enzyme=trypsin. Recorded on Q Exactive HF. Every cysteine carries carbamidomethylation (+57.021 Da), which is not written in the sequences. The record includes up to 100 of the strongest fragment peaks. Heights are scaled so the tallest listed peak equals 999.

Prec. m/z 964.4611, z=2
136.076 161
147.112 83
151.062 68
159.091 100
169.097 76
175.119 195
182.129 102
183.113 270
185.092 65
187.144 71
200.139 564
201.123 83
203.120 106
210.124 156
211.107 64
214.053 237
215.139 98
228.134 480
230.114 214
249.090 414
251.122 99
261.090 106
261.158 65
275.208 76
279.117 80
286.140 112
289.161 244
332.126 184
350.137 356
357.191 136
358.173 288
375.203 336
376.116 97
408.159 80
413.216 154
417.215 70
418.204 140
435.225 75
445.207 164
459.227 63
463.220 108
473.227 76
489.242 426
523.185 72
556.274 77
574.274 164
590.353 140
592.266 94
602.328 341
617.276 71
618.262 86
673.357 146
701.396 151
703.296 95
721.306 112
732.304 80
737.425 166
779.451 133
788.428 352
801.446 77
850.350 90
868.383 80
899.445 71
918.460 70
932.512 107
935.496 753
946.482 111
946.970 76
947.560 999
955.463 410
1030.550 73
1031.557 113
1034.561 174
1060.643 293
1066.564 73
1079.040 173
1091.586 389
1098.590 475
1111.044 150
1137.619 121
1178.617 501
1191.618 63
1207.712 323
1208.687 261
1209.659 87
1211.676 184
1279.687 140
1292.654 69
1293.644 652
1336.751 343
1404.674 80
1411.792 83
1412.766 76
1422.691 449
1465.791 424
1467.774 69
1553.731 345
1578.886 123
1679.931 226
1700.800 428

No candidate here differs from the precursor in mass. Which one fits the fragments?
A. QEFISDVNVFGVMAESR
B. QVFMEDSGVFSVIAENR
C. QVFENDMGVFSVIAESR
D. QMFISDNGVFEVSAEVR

It's B: QVFMEDSGVFSVIAENR. In terms of matched b and y ions, the counts are 1 for A, 17 for B, 5 for C and 1 for D.

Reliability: high
Fragment annotation: 175.119 [y1], 200.139 [a2], 210.124 [b2-H2O], 211.107 [b2-NH3], 228.134 [b2], 251.122 [int. FM-CO], 261.090 [int. ME], 279.117 [int. FM], 289.161 [y2], 357.191 [b3-H2O], 358.173 [b3-NH3], 375.203 [b3], 376.116 [int. MED], 408.159 [int. FME], 418.204 [y3], 489.242 [y4], 523.185 [int. FMED], 602.328 [y5], 617.276 [b5-H2O], 618.262 [b5-NH3], 701.396 [y6], 732.304 [b6-H2O], 788.428 [y7], 935.496 [y8], 955.463 [prec-H2O(2+)], 1034.561 [y9], 1091.586 [y10], 1178.617 [y11], 1293.644 [y12], 1404.674 [y13-H2O], 1422.691 [y13], 1553.731 [y14], 1700.800 [y15]